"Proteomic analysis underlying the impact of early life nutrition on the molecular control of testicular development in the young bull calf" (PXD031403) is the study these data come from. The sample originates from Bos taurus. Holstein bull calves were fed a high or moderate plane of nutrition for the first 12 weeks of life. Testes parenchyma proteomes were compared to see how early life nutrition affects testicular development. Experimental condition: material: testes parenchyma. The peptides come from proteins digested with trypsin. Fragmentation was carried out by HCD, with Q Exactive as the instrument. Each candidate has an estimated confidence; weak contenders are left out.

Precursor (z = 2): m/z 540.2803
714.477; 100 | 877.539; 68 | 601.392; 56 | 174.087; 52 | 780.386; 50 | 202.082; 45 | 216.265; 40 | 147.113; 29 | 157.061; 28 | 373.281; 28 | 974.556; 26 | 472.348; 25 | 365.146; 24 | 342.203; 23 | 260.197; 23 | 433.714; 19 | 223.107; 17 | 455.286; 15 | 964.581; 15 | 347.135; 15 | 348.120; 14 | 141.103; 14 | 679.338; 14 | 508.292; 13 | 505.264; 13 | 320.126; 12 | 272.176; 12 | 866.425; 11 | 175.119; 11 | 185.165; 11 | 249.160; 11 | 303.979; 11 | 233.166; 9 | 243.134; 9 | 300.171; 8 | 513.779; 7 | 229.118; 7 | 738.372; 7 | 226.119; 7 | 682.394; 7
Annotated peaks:
175.119  y1+
272.176  a2+
300.171  b2+
679.338  y5+
780.386  y6+
Top hit: LWTFLEDR, probability 0.90
Modifications: none
Theoretical neutral mass: 1078.5447 Da
Precursor error: +1.2 ppm
Matched intensity: 10%
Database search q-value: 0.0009
Protein: protein-histidine N-methyltransferase (SETD3, F6R2J7)
Position in protein: 433-440
Organism: Bos taurus
Observed mass: 1078.546 Da
Looks chimeric with: NSYLEVLLK (2+, m/z 539.81): y1+ 147.113, b2+ 202.082, y2+ 260.197, b3+ 365.146, y3+ 373.281, y4+ 472.348, y5+ 601.392, y6+ 714.477, y7+ 877.539